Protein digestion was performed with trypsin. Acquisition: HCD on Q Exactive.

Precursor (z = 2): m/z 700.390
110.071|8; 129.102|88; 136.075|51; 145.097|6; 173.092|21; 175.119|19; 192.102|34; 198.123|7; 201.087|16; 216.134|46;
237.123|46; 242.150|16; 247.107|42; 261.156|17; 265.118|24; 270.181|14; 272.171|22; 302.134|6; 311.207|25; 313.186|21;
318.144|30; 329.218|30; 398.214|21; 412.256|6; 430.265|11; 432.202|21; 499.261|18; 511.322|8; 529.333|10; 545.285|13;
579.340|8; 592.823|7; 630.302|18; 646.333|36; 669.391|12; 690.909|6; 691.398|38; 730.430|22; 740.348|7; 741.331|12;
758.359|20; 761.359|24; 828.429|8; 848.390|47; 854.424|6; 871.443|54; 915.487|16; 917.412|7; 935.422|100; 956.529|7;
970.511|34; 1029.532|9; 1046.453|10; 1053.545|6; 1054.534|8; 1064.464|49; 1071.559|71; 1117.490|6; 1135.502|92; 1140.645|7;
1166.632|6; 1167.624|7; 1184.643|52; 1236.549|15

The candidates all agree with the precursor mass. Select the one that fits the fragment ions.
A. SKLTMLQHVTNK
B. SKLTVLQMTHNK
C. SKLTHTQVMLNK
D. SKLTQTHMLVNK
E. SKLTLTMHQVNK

Selected: B, SKLTVLQMTHNK. Match counts for b and y ions: 8 for A, 14 for B, 8 for C, 8 for D and 8 for E.

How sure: 99%
Peak labels:
261.156 y2
398.214 y3
499.261 y4
630.302 y5
758.359 y6
871.443 y7
970.511 y8
1071.559 y9
1184.643 y10
592.823 y10 2+
216.134 b2
329.218 b3
430.265 b4
529.333 b5
129.102 y1-H2O
740.348 y6-H2O
741.331 y6-NH3
854.424 y7-NH3
1053.545 y9-H2O
1054.534 y9-NH3
1166.632 y10-H2O
1167.624 y10-NH3
198.123 b2-H2O
311.207 b3-H2O
412.256 b4-H2O
511.322 b5-H2O
110.071 imm(H)
Probable co-eluting peptide: YTAESSDTLC(+57.02)PR/2 at m/z 700.31, with y1 175.119, b2 265.118, y2 272.171, y3 432.202, y4 545.285, y5 646.333, y6 761.359, y7 848.390, y8 935.422, y9 1064.464, y10 1135.502, y11 1236.549